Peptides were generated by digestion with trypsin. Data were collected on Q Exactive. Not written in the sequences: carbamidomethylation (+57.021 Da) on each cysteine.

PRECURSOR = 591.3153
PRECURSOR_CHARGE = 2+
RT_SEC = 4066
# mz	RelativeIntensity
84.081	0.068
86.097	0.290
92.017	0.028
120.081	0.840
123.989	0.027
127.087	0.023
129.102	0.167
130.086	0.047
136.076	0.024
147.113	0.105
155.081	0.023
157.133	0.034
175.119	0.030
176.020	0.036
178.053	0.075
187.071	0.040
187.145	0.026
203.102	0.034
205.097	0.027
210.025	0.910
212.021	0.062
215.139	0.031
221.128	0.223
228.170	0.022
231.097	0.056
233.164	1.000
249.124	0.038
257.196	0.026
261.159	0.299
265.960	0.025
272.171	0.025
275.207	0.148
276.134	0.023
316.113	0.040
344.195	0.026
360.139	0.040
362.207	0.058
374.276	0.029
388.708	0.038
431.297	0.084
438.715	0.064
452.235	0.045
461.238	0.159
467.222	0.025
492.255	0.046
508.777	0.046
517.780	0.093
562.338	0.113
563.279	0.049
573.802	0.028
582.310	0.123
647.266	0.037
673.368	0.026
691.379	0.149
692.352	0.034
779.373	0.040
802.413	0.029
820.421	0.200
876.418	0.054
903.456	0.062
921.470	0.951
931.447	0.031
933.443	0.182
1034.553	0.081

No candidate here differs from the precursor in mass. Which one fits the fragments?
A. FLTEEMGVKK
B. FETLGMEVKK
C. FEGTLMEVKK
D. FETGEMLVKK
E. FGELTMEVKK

The answer is A. Tally of matched b and y ions: 13 for A, 6 for B, 5 for C, 5 for D and 6 for E.

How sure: firm
Fragment matches:
84.081,K-NH3 immonium
86.097,L/I immonium
120.081,F immonium
129.102,y1-H2O
130.086,y1-NH3
147.113,y1
187.145,internal-LT-CO
203.102,internal-TE-CO
215.139,internal-LT
228.170,internal-VK
231.097,internal-TE
233.164,a2
257.196,y2-H2O
261.159,b2
275.207,y2
344.195,b3-H2O
360.139,internal-TEE
362.207,b3
374.276,y3
431.297,y4
452.235,y8-H2O 2+
461.238,y8 2+
508.777,y9-H2O 2+
517.780,y9 2+
562.338,y5
582.310,precursor-H2O 2+
673.368,y6-H2O
691.379,y6
802.413,y7-H2O
820.421,y7
903.456,y8-H2O
921.470,y8
1034.553,y9